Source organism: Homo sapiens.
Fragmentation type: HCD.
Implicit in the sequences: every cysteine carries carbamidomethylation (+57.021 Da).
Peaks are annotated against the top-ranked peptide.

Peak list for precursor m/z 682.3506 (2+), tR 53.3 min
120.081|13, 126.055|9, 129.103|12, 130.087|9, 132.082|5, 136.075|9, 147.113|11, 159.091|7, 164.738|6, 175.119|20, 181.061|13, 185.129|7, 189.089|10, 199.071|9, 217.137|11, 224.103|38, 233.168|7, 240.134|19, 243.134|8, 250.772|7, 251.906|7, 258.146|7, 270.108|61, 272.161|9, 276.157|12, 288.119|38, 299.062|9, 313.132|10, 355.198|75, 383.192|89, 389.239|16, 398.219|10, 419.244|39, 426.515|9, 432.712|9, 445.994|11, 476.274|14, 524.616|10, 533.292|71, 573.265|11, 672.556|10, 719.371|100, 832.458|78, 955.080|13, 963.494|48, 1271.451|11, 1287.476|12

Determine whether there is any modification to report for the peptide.
None.

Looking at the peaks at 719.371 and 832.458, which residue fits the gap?
The gap equals 113.087 and corresponds to leucine or isoleucine (L/I), which has a residue mass of 113.084.

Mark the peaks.
129.103  y1-H2O
130.087  y1-NH3
147.113  y1
159.091  Imm-W
185.129  internal AL
189.089  a2
199.071  b2-H2O
243.134  internal IE
258.146  y2-H2O
270.108  b3-H2O
272.161  internal SAL
276.157  y2
288.119  b3
383.192  b4-H2O
389.239  y3
476.274  y4
533.292  y5
719.371  y6
832.458  y7
963.494  y8

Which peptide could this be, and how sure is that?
{"ESALMIWGSIEK": "secure, 99%"}

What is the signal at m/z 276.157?
m/z 276.157 corresponds to y2, i.e. the last 2 residues (EK), charge 1+.

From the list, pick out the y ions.
y1, y2, y3, y4, y5, y6, y7 and y8.

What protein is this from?
Telomeric repeat-binding factor 1 (TERF1, P54274), residues 152 to 163.

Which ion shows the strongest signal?
The signal at m/z 719.371 corresponds to y6, namely the last 6 residues (WGSIEK), charge 1+.